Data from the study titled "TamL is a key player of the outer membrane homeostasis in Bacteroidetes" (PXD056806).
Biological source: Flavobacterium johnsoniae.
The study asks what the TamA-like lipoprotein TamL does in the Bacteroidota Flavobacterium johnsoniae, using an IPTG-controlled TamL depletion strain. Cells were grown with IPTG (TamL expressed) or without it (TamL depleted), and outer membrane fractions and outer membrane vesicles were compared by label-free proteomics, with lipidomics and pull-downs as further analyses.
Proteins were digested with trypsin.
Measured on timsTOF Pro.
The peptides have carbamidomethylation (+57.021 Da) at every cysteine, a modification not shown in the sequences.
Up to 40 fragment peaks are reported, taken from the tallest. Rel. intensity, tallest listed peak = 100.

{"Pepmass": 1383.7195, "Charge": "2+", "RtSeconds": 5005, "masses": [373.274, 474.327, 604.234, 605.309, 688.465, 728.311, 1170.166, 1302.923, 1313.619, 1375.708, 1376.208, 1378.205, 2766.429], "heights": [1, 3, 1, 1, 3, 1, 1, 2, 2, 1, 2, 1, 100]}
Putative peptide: TQLSIDEANNNINNINFYLTTLLK
Confidence in the match: 0.60
Other possibilities: something else, probability 0.40
Peak assignments:
| m/z | ion |
|---|---|
| 2766.429 | p |
| 474.327 | y4 |
| 688.465 | y6 |
| 1313.619 | b12 |
| 373.274 | y3 |